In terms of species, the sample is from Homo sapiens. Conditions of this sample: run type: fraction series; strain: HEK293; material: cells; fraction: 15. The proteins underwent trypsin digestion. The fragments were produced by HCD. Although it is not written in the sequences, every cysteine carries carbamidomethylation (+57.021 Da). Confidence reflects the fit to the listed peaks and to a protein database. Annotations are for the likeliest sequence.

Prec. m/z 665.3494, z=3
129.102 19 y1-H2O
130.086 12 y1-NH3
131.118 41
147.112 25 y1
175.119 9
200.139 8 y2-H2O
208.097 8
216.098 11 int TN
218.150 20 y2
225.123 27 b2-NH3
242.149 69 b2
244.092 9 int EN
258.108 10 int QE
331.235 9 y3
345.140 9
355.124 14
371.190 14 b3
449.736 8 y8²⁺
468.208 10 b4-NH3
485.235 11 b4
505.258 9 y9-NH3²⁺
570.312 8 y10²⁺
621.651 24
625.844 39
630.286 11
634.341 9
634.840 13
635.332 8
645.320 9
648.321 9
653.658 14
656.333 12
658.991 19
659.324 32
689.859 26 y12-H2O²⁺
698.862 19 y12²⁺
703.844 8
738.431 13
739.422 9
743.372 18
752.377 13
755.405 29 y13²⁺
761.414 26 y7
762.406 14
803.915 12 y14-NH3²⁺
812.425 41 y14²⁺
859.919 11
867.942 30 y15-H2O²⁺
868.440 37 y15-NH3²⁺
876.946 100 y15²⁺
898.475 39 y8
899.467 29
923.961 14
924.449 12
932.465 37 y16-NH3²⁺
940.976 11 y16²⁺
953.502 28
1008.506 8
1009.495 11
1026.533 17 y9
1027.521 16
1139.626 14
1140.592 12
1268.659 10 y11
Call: LQENLQQ(deam)LQHSTNQLAK (likely) or LQENLQ(deam)QLQHSTNQLAK (long shot)
These differ only in where the modification sits.